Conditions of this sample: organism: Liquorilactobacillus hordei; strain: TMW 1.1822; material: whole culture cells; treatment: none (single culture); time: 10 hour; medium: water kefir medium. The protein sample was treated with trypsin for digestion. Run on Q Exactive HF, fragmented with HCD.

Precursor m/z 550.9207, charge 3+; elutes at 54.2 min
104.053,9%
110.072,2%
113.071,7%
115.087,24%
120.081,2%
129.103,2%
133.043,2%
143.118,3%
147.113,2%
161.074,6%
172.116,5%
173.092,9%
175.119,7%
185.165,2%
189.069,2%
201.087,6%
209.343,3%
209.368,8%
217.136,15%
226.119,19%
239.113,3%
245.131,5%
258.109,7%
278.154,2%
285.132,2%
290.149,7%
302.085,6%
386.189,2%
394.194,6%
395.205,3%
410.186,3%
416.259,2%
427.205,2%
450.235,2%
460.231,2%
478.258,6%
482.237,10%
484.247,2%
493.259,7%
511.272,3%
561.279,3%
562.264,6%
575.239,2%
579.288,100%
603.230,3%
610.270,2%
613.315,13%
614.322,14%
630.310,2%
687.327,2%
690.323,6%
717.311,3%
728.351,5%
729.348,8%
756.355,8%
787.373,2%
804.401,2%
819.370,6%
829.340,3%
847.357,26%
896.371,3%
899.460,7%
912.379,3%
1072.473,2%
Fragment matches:
m/z 175.119: y1 +R
m/z 395.205: y3 +GY
m/z 482.237: y4 +S
m/z 579.288: y5 +P
m/z 290.149: y5^2+
m/z 804.401: y7 +PQ
m/z 245.131: b2 +ML
m/z 630.310: b5 +THF
m/z 687.327: b6 +G
m/z 847.357: b7 +C[Carbamidomethyl]
m/z 1072.473: b9 +PQ
m/z 561.279: y5-H2O
m/z 562.264: y5-NH3
m/z 690.323: y6-NH3
m/z 787.373: y7-NH3
m/z 394.194: y7-NH3^2+
m/z 217.136: a2
m/z 819.370: a7
m/z 226.119: int(PQ)
m/z 239.113: int(TH)
m/z 104.053: imm(M)
m/z 110.072: imm(H)
m/z 120.081: imm(F)
m/z 133.043: imm(C(cam))
Putative peptide: MLTHFGC[Carbamidomethyl]PQPSGYR (secure, 99%)
PTMs: carbamidomethylation on C7 | Molecular formula: C72H107N21O20S2 | Calculated monoisotopic mass: 1649.7443 Da | Precursor error: -2.4 ppm | Intensity explained: 55% | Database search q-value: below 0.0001 | Source protein: acetyl-CoA carboxytransferase (BSQ49_03640, A0A3Q8C942) | Taxon: Liquorilactobacillus hordei | Residues the ladder does not order: M1-L2, T3-F5, P8-Q9, G12-Y13